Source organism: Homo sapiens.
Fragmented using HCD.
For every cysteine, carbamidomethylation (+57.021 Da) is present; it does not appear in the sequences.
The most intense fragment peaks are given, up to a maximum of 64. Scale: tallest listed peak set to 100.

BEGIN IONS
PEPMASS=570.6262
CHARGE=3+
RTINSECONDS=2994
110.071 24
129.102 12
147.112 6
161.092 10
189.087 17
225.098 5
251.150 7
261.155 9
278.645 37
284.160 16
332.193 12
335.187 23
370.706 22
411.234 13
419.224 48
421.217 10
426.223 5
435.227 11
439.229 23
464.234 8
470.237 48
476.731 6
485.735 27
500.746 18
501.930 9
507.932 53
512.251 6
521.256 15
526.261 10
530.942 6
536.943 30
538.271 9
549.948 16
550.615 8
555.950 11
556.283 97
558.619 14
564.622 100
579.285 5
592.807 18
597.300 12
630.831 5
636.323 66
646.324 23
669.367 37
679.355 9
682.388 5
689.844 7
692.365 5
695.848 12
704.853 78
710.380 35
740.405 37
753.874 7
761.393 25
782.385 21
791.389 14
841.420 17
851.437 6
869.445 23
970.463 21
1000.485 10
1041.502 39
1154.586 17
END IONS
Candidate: TSLHSALMEAIHSAGGK (99%)
Modifications: none
Formula: C72H120N22O24S
Precursor error: +0.1 ppm
Share of listed intensity explained: 93%
Backbone bonds with an ion: 16 of 16
From protein: Protein cordon-bleu (COBL, O75128)
Residues: 1107-1123
Precursor neutral mass: 1708.857 Da
Peaks accounted for: 564.622 [precursor-18^3] | 556.283 [y6] | 704.853 [y14^2] | 636.323 [y13^2] | 507.932 [y15^3] | 419.224 [y5] | 470.237 [y14^3] | 1041.502 [b10] | 740.405 [y8] | 278.645 [y6^2] | 669.367 [y7] | 710.380 [b7] | 536.943 [y16^3] | 485.735 [b9^2] | 761.393 [y15^2] | 110.071 [imm(H)] | 335.187 [y7^2] | 646.324 [b12^2] | 869.445 [y9] | 439.229 [b4] | 370.706 [y8^2] | 970.463 [b9] | 782.385 [b16^2] | 500.746 [y10^2] | 592.807 [y12^2] | 189.087 [b2] | 841.420 [b8] | 1154.586 [b11] | 284.160 [b3-18] | 521.256 [b10^2] | 411.234 [a4] | 129.102 [y1-18] | 597.300 [b6] | 332.193 [y4] | 695.848 [y14-18^2] | 435.227 [y9^2] | 526.261 [b5] | 1000.485 [y10] | 161.092 [a2] | 421.217 [b8^2] | 538.271 [y6-18] | 261.155 [y3] | 689.844 [b13^2] | 251.150 [int. LH] | 753.874 [b15^2] | 147.112 [y1] | 476.731 [b9-18^2] | 851.437 [y9-18] | 512.251 [b10-18^2] | 692.365 [b7-18] | 579.285 [b6-18] | 426.223 [y9-18^2] | 682.388 [a7] | 225.098 [int. HS]